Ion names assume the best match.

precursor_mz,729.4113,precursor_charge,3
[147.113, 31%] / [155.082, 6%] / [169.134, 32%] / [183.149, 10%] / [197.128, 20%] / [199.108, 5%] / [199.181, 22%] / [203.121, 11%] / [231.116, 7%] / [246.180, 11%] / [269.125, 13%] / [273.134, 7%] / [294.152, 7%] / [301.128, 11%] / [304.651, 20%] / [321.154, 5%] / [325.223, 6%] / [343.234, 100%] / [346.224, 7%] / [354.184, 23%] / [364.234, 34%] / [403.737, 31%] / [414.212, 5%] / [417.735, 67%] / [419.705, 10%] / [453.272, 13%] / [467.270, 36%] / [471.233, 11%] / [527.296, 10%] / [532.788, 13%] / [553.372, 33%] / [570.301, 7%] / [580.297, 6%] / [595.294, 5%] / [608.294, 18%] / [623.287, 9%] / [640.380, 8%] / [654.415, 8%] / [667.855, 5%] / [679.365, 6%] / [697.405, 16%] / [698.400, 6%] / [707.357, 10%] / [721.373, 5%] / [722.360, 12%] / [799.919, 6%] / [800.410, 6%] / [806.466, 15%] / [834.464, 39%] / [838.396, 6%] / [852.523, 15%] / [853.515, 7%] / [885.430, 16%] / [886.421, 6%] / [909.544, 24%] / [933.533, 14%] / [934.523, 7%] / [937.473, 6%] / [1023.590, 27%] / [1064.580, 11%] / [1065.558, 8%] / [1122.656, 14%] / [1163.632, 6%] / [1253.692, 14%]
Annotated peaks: 147.113 (y1), 155.082 (int GP), 169.134 (int PV-CO), 197.128 (int PV), 199.108 (int PT), 199.181 (a2), 203.121 (int VM-CO), 231.116 (int VM), 246.180 (y2), 269.125 (int NGP), 273.134 (int HY-CO), 301.128 (int HY), 325.223 (y3-H2O), 343.234 (y3), 346.224 (b3-H2O), 364.234 (b3), 414.212 (int LHY), 417.735 (b7 2+), 467.270 (b8 2+), 471.233 (int HYLG), 527.296 (b4), 532.788 (b9 2+), 553.372 (y5), 640.380 (b5), 654.415 (y6), 667.855 (b12 2+), 697.405 (b6), 806.466 (a7), 834.464 (b7), 852.523 (y8), 909.544 (y9), 933.533 (b8), 1023.590 (y10), 1064.580 (b9), 1122.656 (y11), 1163.632 (b10), 1253.692 (y12)
Sequence: LLHYLGHVMVNGPTTPIPVK [near certain, 99%]
Modifications: none
Bond coverage: 15 of 19
Species: Homo sapiens
Observed mass: 2185.212 Da

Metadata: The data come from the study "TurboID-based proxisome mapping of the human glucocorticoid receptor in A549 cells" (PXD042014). The sample under study is from Homo sapiens. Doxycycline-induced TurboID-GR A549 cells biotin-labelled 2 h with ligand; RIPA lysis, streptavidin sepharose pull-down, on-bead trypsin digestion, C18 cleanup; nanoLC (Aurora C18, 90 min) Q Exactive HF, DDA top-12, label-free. Experimental condition: strain: A549; material: cells; extract: streptavidin pull-down of biotinylated proteins. Digestion protease: trypsin. MS instrument: Q Exactive HF | fragmentation: HCD.